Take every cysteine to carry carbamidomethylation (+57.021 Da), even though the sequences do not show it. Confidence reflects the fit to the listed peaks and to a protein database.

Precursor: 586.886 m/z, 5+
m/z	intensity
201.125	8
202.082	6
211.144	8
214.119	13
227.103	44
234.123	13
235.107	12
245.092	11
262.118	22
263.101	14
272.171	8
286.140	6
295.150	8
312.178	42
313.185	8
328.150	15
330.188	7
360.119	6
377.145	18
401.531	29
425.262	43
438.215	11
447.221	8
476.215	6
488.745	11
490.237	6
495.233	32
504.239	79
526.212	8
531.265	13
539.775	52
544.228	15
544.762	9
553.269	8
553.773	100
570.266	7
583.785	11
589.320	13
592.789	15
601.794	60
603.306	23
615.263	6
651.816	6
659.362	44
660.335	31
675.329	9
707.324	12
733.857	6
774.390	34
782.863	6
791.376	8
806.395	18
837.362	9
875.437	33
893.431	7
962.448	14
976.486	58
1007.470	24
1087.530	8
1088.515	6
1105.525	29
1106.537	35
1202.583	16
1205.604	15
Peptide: GIDFHHVSNVVNFDFPETTDAYIHR (prob. 0.99)
Modified residues: none
Share of listed intensity explained: 85%
Source protein: RNA helicase (C24H12.4, O17157)
Location: 438-462
Organism: Caenorhabditis elegans
Observed mass: 2929.394 Da
Interpreted peaks: {"int(SN)": 202.082, "int(NV)": 214.119, "int(PE)": 227.103, "int(NF-CO)": 234.123, "int(AY)": 235.107, "int(NF)": 262.118, "int(DF)": 263.101, "b3": 286.140, "y2-NH3": 295.150, "y2": 312.178, "int(NVV)": 313.185, "int(PET)": 328.150, "y5^2": 330.188, "int(NFD)": 377.145, "y10^3": 401.531, "y3": 425.262, "b8^2": 447.221, "int(VNFD)": 476.215, "y8^2": 488.745, "b9-H2O^2": 495.233, "b9^2": 504.239, "int(PETTD)": 544.228, "b10-H2O^2": 544.762, "y9^2": 553.269, "b10^2": 553.773, "b5": 570.266, "y10-H2O^2": 592.789, "y10^2": 601.794, "b11^2": 603.306, "int(PETTDA)": 615.263, "b12-NH3^2": 651.816, "y5": 659.362, "b12^2": 660.335, "y11^2": 675.329, "b6": 707.324, "b13^2": 733.857, "y6": 774.390, "b14-NH3^2": 782.863, "b14^2": 791.376, "b7": 806.395, "y7": 875.437, "b8": 893.431, "y8": 976.486, "b9": 1007.470, "y9": 1105.525, "b10": 1106.537, "y10": 1202.583, "b11": 1205.604}

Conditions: Organisms in this study: Caenorhabditis elegans and Homo sapiens. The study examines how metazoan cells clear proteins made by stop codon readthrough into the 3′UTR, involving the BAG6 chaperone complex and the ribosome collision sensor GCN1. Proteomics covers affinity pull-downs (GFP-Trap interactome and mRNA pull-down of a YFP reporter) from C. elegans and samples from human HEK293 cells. Digestion: trypsin. Spectra from Q Exactive HF, fragmentation method HCD.